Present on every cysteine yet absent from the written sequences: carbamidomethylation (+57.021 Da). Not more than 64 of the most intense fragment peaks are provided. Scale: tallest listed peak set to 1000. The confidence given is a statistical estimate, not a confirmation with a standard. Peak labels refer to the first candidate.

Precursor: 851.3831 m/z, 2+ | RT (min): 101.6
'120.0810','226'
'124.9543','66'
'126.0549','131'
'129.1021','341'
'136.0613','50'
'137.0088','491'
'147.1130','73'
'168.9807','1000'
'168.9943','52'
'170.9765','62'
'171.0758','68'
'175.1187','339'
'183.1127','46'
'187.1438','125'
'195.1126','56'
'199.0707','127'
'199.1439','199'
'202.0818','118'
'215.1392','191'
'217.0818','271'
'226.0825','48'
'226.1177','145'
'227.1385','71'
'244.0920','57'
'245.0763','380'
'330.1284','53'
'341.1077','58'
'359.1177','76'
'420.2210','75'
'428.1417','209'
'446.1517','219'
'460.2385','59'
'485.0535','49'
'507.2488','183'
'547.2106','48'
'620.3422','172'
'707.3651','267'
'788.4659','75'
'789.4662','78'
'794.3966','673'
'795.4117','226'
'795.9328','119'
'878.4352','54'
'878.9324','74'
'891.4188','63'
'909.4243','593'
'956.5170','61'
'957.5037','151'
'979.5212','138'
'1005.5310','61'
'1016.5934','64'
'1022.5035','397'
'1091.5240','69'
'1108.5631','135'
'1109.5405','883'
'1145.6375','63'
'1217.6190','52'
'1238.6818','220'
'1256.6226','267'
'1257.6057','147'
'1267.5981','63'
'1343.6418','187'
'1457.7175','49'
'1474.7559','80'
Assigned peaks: 175.12 (y1 +R), 420.22 (y4 +SSA), 507.25 (y5 +S), 620.34 (y6 +L), 707.37 (y7 +S), 794.40 (y8 +S), 909.42 (y9 +N[Deamidated]), 1022.50 (y10 +L), 1109.54 (y11 +S), 1256.62 (y12 +F), 1343.64 (y13 +S), 245.08 (b2 +DE), 359.12 (b3 +N), 446.15 (b4 +S), 891.42 (y9-H2O), 1091.52 (y11-H2O), 341.11 (b3-H2O), 428.14 (b4-H2O), 217.08 (a2), 202.08 (int(NS)), 226.08 (int(EN-H2O)), 244.09 (int(EN)), 120.08 (immonium F)
Leading candidate: DENSFSLN[Deamidated]SSLSSSAR
Match confidence: 0.99
Chemical formula: C68H108N20O31
Calculated mass: 1700.7489 Da
Precursor error: +1.6 ppm
Share of listed intensity explained: 52%
Backbone bonds with an ion: 12 of 15
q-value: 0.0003
Order not fixed by the main ion series: D1-E2, S13-A15

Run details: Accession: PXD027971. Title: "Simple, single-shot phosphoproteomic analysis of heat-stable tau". Species listed for the study: Macaca mulatta and Rattus norvegicus. Sample conditions: material: dorsolateral prefrontal cortex; time: 15.5 years of age; age group: young; extract: heat-stable fraction, total lysate (unenriched). Digest: trypsin. Note that the instrument was Q Exactive.